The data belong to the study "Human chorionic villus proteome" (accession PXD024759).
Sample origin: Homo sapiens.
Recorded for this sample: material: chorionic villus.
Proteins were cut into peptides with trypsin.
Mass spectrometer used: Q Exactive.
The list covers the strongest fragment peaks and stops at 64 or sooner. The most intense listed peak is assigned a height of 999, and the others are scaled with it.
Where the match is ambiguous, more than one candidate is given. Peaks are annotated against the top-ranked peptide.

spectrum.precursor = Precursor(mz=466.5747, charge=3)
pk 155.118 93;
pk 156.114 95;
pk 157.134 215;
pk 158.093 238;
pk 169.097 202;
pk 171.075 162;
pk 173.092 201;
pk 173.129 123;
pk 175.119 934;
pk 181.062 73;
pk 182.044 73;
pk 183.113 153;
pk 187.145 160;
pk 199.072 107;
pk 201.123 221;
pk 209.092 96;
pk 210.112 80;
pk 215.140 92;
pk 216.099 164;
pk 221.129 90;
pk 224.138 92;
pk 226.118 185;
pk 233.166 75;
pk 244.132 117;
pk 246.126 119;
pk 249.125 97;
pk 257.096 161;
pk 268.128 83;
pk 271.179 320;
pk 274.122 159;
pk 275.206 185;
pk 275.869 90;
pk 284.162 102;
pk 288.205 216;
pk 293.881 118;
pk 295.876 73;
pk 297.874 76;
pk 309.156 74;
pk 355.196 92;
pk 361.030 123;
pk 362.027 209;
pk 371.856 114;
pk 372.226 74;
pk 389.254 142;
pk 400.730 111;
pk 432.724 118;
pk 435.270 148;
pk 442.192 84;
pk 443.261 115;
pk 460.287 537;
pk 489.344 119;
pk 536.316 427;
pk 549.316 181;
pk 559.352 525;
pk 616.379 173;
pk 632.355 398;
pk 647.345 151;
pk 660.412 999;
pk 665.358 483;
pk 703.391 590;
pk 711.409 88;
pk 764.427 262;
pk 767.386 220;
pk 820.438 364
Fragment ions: y1 +R 175.119; y2 +L 288.205; y3 +F 435.270; y4 +T 536.316; y5 +E 665.358; y6 +V 764.427; b2 +KD 244.132; y1-NH3 158.093; y2-NH3 271.179; y5-H2O 647.345; b2-H2O 226.118; b4-CH4SO 442.192
Proposed peptide: KDM(ox)DKVETFLR, secure
PTMs: oxidation on M3; Precursor mass error: +0.2 ppm; Share of listed intensity explained: 28%; Measured neutral mass: 1396.702 Da; Order taken from the database: K1-D2, M3-K5